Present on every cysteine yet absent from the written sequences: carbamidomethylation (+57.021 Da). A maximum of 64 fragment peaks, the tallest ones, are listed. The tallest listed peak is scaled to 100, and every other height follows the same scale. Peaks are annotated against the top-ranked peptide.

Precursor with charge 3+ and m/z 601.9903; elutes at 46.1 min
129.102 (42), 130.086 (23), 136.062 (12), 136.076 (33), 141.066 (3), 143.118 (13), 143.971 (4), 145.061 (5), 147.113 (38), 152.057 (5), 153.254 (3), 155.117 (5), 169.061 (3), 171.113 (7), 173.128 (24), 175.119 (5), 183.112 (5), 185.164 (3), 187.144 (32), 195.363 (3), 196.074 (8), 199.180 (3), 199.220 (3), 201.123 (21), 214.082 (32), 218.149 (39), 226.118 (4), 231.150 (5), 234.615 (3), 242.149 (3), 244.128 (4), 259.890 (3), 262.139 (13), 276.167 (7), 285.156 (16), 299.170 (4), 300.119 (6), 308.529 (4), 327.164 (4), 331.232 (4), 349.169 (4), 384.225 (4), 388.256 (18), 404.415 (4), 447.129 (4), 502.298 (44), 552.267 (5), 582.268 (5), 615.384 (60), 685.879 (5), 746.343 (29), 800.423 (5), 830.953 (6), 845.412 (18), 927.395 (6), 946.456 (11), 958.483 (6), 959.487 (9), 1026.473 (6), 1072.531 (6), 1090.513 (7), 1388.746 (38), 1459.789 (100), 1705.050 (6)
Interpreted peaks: 1459.79 -> y15 | 615.38 -> y6 | 502.30 -> y5 | 129.10 -> y1-H2O | 218.15 -> y2 | 147.11 -> y1 | 1388.75 -> y14 | 214.08 -> b3-H2O | 130.09 -> y1-NH3 | 201.12 -> y2-NH3 | 388.26 -> y4 | 285.16 -> int LNG | 143.12 -> int GL-CO | 1090.51 -> b12 | 171.11 -> int GL | 685.88 -> y14-H2O++ | 145.06 -> b2 | 384.23 -> int VLNG | 331.23 -> y3 | 327.16 -> b4-H2O | 242.15 -> int GLA
Candidate sequences: {"GSSLASRASSGEVLNGLAK": 0.99}
Molecular formula: C74H130N24O28; Monoisotopic mass: 1802.9486 Da; Backbone bonds with an ion: 10 of 18; Neutral mass: 1802.949 Da; Stretches of unproven order: G1-S2, S3-L4, S6-E12

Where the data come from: Proteomics-type runs of Bacillus samples. Conditions of this sample: organism: Bacillus sp. Enzymatic digestion was performed using trypsin.